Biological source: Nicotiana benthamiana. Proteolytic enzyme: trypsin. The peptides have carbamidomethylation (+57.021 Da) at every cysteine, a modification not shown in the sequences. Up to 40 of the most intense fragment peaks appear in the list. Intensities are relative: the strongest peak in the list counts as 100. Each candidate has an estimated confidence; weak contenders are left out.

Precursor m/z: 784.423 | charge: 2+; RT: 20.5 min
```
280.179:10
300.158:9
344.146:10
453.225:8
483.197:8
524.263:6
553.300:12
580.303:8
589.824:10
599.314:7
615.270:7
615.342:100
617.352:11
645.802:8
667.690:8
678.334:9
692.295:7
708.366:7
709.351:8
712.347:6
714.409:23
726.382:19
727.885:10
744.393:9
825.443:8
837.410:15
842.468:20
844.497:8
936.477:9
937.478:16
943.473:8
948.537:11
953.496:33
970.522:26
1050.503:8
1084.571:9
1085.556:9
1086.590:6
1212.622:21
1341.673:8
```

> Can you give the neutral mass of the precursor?
The value is 1566.831 Da, the product of (m/z − 1.00728) and 2.

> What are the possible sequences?
- ILEGANQQVPTELR [99%]

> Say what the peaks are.
b(6)-H2O 580.30
y(5) 615.34
b(7)-H2O 708.37
b(7)-NH3 709.35
y(6) 714.41
b(7) 726.38
y(13)++ 727.89
y(7)-NH3 825.44
b(8)-NH3 837.41
y(7) 842.47
b(9)-NH3 936.48
b(9) 953.50
y(8) 970.52
y(9) 1084.57
y(11) 1212.62
y(12) 1341.67

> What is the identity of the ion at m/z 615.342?
The annotation at m/z 615.342 is y(5), which stands for the last 5 residues (PTELR), charge 1+.